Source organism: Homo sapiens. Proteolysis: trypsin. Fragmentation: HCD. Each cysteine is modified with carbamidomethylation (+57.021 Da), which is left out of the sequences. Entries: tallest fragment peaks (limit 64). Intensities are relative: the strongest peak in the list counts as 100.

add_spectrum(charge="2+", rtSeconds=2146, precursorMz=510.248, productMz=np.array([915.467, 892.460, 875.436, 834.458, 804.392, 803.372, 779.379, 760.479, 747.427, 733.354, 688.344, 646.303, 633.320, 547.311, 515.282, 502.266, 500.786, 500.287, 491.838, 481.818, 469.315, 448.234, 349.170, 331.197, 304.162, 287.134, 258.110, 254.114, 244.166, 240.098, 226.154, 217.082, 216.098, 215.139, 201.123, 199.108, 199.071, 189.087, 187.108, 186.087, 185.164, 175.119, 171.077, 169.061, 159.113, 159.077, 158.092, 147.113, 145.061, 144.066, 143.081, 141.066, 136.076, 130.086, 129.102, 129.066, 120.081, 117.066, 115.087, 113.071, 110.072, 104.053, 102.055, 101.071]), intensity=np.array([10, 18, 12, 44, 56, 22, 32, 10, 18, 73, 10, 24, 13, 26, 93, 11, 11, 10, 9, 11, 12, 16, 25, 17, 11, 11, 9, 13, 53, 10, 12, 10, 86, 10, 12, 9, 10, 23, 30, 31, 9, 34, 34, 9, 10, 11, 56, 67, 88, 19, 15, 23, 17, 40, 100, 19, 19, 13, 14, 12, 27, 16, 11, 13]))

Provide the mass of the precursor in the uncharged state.
1018.481 Da, which is the difference m/z − 1.00728 multiplied by 2.

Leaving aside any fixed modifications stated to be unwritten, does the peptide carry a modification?
No modifications to list.

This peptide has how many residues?
It contains 11 residues.

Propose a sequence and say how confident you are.
SGAASMPSSPK (confidence 0.99)

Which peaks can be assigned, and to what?
104.05,immonium M
117.07,a2+
129.10,y1-H2O+
130.09,y1-NH3+
145.06,b2+
147.11,y1+
216.10,b3+
226.15,y2-H2O+
244.17,y2+
287.13,b4+
331.20,y3+
515.28,y5+
733.35,y7+
804.39,y8+
875.44,y9+